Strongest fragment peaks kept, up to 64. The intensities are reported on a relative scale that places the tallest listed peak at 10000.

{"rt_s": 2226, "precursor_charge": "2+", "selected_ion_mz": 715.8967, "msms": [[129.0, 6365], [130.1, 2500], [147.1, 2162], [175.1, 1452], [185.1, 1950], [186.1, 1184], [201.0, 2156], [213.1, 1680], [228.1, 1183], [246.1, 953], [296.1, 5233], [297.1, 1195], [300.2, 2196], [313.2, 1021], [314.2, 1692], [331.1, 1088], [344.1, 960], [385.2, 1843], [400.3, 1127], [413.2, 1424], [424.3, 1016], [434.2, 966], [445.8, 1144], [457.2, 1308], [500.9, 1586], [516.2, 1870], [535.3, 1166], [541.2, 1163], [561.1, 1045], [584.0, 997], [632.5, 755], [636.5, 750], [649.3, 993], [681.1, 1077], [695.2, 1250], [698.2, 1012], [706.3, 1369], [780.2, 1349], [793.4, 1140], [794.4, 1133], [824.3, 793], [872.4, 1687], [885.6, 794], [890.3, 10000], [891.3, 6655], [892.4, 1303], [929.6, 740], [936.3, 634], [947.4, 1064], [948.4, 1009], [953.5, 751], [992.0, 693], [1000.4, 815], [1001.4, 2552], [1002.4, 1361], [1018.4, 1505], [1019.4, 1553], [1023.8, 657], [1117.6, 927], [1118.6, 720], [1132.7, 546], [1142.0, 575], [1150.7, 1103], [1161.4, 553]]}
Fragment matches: 147.1: y1; 246.1: y2; 434.2: y4; 649.3: y7; 706.3: y8; 793.4: y9; 890.3: y10; 445.8: y10++; 1018.4: y11; 1117.6: y12; 201.0: b2; 314.2: b3; 413.2: b4; 541.2: b5; 129.0: y1-H2O; 228.1: y2-H2O; 872.4: y10-H2O; 1001.4: y11-NH3; 296.1: b3-H2O; 385.2: a4; 891.3: y10 isotope; 1002.4: y11-NH3 isotope; 1118.6: y12 isotope
Peptide: LSLVQPSGGSASTVK, high, 99%
Modified residues: none
Elemental formula: C61H107N17O22
Theoretical neutral mass: 1429.7777 Da
Explained intensity: 54%
Bonds covered: 10 of 14
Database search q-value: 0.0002

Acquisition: The sample was sourced from Xenopus laevis. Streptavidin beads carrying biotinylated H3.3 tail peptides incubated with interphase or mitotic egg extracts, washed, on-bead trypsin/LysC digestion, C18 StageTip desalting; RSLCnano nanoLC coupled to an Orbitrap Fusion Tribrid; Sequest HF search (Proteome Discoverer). Sample details: material: egg extract; extract: biotinylated H3.3 N-terminal tail peptide pull-down, streptavidin beads. Peptides were generated by digestion with trypsin. The method of fragmentation was HCD. Fragment m/z values are accurate only to about 0.5.